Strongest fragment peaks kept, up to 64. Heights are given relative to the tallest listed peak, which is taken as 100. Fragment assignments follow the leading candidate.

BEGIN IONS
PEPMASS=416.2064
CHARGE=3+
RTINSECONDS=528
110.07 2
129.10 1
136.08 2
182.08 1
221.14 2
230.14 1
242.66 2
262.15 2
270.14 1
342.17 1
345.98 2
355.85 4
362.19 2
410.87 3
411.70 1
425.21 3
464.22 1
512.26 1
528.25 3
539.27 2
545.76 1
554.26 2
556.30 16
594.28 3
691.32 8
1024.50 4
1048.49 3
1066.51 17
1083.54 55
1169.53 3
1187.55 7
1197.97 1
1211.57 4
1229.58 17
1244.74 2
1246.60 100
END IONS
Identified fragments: 1246.60 (precursor) | 556.30 (b4) | 691.32 (y5) | 425.21 (y3) | 136.08 (imm(Y)) | 110.07 (imm(H)) | 221.14 (b3++) | 554.26 (y4) | 539.27 (b4-NH3) | 411.70 (b6++) | 270.14 (b4-NH3++) | 182.08 (y1) | 545.76 (y8++)
Best hit: RQRDHESRY
Confidence: near certain, 99%
Close rivals: -
Mods: none | Chemical formula: C50H79N21O17 | Theoretical neutral mass: 1245.5963 Da | Precursor error: +0.9 ppm | Protein match: Dual specificity protein kinase CLK1 (CLK1, P49759) | Residues: 89-97 | Measured neutral mass: 1245.597 Da

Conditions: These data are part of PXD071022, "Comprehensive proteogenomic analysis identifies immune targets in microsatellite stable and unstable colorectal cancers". The sample analysed here came from Homo sapiens. Recorded for this sample: material: primary tumor tissue (colon); clinical group: colorectal adenocarcinoma; extract: HLA class I peptides (W6/32 immunoprecipitation). The analysis was done without digesting the sample with a protease. The spectra were recorded on Orbitrap Ascend.